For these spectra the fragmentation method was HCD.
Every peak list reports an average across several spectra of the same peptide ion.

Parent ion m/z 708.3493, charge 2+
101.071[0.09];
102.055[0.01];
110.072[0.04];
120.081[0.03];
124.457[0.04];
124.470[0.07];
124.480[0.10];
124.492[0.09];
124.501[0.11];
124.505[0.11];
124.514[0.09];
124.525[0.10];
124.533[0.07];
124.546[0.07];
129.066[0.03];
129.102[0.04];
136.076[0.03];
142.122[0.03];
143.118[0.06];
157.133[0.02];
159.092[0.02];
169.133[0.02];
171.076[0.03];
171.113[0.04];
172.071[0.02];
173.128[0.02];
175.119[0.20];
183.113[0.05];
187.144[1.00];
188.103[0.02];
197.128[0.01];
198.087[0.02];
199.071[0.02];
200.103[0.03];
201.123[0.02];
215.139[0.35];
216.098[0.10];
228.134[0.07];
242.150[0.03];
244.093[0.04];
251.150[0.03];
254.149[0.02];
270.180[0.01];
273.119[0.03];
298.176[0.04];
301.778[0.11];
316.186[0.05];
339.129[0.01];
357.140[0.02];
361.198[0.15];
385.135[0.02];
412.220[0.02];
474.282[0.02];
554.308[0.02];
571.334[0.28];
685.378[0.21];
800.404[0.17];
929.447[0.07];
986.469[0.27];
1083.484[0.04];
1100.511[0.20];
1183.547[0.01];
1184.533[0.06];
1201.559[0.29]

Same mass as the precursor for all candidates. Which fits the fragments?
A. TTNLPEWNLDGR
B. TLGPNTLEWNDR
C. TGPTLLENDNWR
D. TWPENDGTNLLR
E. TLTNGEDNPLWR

E. Matched b and y ions by option: 3 for A, 3 for B, 2 for C, 1 for D and 12 for E.

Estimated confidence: firm
Peak assignments: imm(E) at 102.06; imm(W) at 159.09; int. NG at 172.07; y1 at 175.12; a2 at 187.14; int. TN-CO at 188.10; b2-H2O at 197.13; int. TN-H2O at 198.09; b2 at 215.14; int. TN at 216.10; int. TNG at 273.12; b3-H2O at 298.18; b3 at 316.19; y2 at 361.20; b4-H2O at 412.22; y3 at 474.28; y4-NH3 at 554.31; y4 at 571.33; y5 at 685.38; y6 at 800.40; y7 at 929.45; y8 at 986.47; y9-NH3 at 1083.48; y9 at 1100.51; y10-H2O at 1183.55; y10-NH3 at 1184.53; y10 at 1201.56